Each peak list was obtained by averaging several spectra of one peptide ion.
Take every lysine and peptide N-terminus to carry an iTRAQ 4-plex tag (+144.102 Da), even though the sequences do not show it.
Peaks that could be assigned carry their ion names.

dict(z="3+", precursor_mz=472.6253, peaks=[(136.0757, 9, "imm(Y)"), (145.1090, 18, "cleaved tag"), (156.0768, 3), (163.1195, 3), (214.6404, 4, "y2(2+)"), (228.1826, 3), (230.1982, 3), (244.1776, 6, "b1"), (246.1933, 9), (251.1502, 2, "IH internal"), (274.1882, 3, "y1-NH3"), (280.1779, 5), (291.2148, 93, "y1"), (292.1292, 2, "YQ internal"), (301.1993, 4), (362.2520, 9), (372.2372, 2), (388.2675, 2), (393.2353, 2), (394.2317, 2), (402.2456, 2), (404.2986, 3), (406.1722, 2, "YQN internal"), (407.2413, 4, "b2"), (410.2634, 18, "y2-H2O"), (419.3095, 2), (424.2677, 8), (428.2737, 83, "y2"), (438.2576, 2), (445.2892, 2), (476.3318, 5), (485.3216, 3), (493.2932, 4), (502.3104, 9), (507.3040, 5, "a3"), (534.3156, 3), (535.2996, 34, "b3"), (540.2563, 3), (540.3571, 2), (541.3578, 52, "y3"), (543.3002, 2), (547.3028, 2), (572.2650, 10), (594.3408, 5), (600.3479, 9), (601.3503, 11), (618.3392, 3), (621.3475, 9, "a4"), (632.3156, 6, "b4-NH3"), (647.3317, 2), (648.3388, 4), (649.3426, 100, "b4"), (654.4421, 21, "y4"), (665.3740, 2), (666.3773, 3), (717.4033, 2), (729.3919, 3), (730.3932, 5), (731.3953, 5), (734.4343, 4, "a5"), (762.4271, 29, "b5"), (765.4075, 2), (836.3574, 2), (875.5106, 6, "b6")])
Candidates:
1) VYQNIIIHK	99%
Backbone bonds with an ion: 8 of 8 | Residues the ladder does not order: none

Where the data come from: Biological source: Plasmodium falciparum. MS2 fragmentation method: HCD.